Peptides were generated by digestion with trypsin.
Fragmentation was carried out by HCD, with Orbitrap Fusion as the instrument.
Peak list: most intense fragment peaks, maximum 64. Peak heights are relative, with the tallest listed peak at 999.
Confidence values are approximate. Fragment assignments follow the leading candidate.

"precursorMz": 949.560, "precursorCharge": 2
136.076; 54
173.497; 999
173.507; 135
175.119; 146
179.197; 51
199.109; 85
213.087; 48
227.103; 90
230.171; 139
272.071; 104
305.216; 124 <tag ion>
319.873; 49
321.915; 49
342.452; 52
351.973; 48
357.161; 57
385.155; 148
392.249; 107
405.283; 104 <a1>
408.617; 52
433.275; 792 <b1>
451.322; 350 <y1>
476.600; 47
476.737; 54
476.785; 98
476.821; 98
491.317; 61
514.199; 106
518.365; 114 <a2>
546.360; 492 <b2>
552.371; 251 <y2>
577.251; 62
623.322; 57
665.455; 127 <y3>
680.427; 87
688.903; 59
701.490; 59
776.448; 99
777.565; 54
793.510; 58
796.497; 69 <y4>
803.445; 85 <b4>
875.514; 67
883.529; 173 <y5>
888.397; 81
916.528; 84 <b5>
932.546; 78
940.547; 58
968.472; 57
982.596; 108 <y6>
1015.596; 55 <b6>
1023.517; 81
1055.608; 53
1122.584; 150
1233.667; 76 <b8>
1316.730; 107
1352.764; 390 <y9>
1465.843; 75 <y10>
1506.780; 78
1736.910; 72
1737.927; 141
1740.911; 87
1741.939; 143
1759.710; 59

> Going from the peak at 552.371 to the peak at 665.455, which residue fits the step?
The spacing of 113.084 matches leucine or isoleucine (L/I), whose residue mass is 113.084.

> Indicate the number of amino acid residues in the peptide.
11 residues long.

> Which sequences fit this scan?
[TMTpro]-QIPC[Carbamidomethyl]IVSMLTK[TMTpro]
P(correct): 99%

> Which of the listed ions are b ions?
b1, b2, b4, b5, b6 and b8.

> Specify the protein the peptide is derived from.
Caspase-3 (Casp3, P70677), residues 261 to 271.

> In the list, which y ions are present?
y1, y2, y3, y4, y5, y6, y9 and y10.

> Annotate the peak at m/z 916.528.
That's b5 at m/z 916.528, in other words the first 5 residues (QIPCI), charge 1+.